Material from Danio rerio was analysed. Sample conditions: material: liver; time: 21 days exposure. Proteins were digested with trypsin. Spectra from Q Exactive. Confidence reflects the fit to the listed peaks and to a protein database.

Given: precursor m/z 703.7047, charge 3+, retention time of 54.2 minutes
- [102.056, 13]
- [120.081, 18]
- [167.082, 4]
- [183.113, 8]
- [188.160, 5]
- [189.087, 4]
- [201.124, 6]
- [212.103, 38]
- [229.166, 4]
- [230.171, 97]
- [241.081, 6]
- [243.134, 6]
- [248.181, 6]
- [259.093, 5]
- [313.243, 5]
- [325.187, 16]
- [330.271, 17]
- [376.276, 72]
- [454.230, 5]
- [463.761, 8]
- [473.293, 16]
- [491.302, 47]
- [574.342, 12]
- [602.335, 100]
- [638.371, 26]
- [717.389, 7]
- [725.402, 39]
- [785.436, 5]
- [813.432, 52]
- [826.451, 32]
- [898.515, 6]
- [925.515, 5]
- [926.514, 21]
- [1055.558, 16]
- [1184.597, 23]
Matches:
#1 [Acetyl]-SDK[TMT6plex]PNLEEVTSFDK[TMT6plex] (prob. 99%)
Formula: C87[13C]8H151N19[15N]2O32 | Calculated monoisotopic mass: 2108.1043 Da | Mass error: -5.7 ppm | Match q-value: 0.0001 | Protein match: Thymosin beta (tmsb4x, Q45QT2) | Residues: 2-15 | Observed mass: 2108.092 Da
Labelled peaks:
- [102.056, 13] "a1"
- [120.081, 18] "F immonium"
- [167.082, 4] "unknown"
- [183.113, 8] "internal-VT-18"
- [188.160, 5] "unknown"
- [189.087, 4] "internal-TS"
- [201.124, 6] "internal-VT"
- [212.103, 38] "internal-PN"
- [229.166, 4] "unknown"
- [230.171, 97] "intact tag"
- [241.081, 6] "internal-EE-18"
- [243.134, 6] "internal-LE"
- [248.181, 6] "unknown"
- [259.093, 5] "internal-EE"
- [313.243, 5] "unknown"
- [325.187, 16] "internal-PNL"
- [330.271, 17] "unknown"
- [376.276, 72] "y1"
- [454.230, 5] "internal-PNLE"
- [463.761, 8] "b6^2"
- [473.293, 16] "y2-18"
- [491.302, 47] "y2"
- [574.342, 12] "a3"
- [602.335, 100] "b3"
- [638.371, 26] "y3"
- [717.389, 7] "unknown"
- [725.402, 39] "y4"
- [785.436, 5] "a5"
- [813.432, 52] "b5"
- [826.451, 32] "y5"
- [898.515, 6] "a6"
- [925.515, 5] "y6"
- [926.514, 21] "b6"
- [1055.558, 16] "b7"
- [1184.597, 23] "b8"